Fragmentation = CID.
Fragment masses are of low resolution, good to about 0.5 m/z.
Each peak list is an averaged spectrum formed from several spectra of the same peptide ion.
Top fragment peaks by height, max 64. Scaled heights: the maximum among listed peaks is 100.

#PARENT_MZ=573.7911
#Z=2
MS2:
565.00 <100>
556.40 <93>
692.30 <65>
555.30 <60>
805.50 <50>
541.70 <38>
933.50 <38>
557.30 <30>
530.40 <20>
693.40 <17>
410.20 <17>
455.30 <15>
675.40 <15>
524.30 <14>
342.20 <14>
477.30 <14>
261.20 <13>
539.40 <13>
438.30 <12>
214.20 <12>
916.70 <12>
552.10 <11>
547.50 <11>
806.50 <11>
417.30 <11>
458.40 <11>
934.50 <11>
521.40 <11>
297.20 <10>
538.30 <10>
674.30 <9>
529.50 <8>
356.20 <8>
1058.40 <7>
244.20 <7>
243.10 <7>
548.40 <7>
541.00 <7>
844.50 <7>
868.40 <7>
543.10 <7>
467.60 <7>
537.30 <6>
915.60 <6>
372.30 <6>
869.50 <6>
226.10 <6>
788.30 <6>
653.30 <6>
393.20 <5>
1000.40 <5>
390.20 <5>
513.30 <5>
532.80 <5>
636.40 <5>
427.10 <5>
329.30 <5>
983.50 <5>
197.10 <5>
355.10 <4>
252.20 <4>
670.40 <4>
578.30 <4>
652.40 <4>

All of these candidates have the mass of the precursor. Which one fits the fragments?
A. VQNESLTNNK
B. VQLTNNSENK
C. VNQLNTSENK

C. For the b and y ions, the match counts are 5 for A, 8 for B and 14 for C.

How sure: very strong, 99%
Fragment ions: 197.10 = b2-17; 214.20 = b2; 243.10 = y2-18; 244.20 = y2-17; 261.20 = y2; 342.20 = b3; 372.30 = y3-18; 390.20 = y3; 438.30 = b4-17; 455.30 = b4; 458.40 = y8-18^2; 477.30 = y4; 524.30 = y9^2; 565.00 = p-18^2; 578.30 = y5; 652.40 = b6-18; 653.30 = b6-17; 670.40 = b6; 674.30 = y6-18; 675.40 = y6-17; 692.30 = y6; 693.40 = y6 M+1; 805.50 = y7; 806.50 = y7 M+1; 868.40 = b8-18; 915.60 = y8-18; 933.50 = y8; 934.50 = y8 M+1; 983.50 = b9-17; 1000.40 = b9